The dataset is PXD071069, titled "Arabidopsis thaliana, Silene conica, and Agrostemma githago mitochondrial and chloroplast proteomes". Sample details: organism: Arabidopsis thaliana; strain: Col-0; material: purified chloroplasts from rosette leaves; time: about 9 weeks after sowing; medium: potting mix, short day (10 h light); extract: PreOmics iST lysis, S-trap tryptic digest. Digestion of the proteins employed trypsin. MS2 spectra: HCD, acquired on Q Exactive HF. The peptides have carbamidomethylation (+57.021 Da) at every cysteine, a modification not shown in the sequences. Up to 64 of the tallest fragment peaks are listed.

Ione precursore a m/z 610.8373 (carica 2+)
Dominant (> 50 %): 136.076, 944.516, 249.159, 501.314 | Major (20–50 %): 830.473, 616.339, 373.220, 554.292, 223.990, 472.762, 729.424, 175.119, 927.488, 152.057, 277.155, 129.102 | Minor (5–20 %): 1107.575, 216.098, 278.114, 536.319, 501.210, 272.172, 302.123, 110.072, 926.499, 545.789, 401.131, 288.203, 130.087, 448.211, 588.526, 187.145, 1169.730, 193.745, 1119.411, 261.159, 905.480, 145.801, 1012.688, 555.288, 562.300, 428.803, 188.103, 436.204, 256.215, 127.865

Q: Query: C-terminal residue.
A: Arginine [R].

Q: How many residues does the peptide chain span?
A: Its length is 10 residues.

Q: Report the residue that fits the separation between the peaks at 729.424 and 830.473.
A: The observed gap, 101.049, agrees with the residue mass of threonine (T), 101.048.

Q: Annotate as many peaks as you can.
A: 175.119 (y1 +R), 373.220 (y3 +PT), 501.314 (y4 +K), 616.339 (y5 +D), 729.424 (y6 +L), 830.473 (y7 +T), 944.516 (y8 +N), 472.762 (y8^2), 1107.575 (y9 +Y), 554.292 (y9^2), 277.155 (b2 +IY), 926.499 (y8-18), 927.488 (b8-18), 249.159 (a2), 188.103 (NT-28 internal), 216.098 (NT internal), 278.114 (YN internal), 136.076 (immonium Y)

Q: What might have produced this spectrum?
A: IYNTLDKPTR
How sure: strong, 95%
Runners-up: -